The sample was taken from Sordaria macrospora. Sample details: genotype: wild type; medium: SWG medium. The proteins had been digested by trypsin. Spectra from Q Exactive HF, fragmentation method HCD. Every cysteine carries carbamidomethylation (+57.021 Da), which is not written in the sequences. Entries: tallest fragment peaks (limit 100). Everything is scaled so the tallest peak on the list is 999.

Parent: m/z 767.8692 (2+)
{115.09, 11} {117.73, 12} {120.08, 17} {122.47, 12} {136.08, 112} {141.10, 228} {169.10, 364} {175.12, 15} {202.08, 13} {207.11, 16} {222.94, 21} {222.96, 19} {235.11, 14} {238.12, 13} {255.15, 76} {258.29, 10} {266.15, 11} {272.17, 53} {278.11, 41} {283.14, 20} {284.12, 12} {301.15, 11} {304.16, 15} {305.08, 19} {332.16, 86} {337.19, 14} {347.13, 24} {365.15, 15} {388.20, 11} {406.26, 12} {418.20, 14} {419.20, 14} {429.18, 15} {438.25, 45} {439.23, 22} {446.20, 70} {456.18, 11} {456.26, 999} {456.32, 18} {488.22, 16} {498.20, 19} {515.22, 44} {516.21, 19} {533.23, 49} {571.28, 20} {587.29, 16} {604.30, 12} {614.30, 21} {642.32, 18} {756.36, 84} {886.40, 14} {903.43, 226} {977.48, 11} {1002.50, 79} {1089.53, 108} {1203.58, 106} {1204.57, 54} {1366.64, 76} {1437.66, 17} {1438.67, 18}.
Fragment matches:
  175.12 y1+ +R
  272.17 y2+ +P
  456.26 y4+ +PS
  571.28 y5+ +D
  642.32 y6+ +A
  756.36 y7+ +N
  903.43 y8+ +F
  1002.50 y9+ +V
  1089.53 y10+ +S
  1203.58 y11+ +N
  1366.64 y12+ +Y
  169.10 b2+ +PA
  332.16 b3+ +Y
  446.20 b4+ +N
  533.23 b5+ +S
  255.15 y2-NH3+
  438.25 y4-H2O+
  439.23 y4-NH3+
  429.18 b4-NH3+
  515.22 b5-H2O+
  516.21 b5-NH3+
  614.30 b6-H2O+
  141.10 a2+
  304.16 a3+
  202.08 internal-NS
  207.11 internal-AY-CO
  235.11 internal-AY
  278.11 internal-YN
  283.14 internal-NSV-H2O
  301.15 internal-NSV
  347.13 internal-YNS-H2O
  365.15 internal-YNS
  120.08 Imm-F
  136.08 Imm-Y
Top candidate: PAYNSVFNADPSPR (99%)
PTMs: none
Chemical formula: C68H99N19O22
Theoretical neutral mass: 1533.7212 Da
Share of listed intensity explained: 88%
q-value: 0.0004
Protein: Actin-related protein 2/3 complex subunit 3 (SMACR_05714, A0A8S8ZR74)
Organism: Sordaria macrospora
Residues the ladder does not order: P1-A2, P11-S12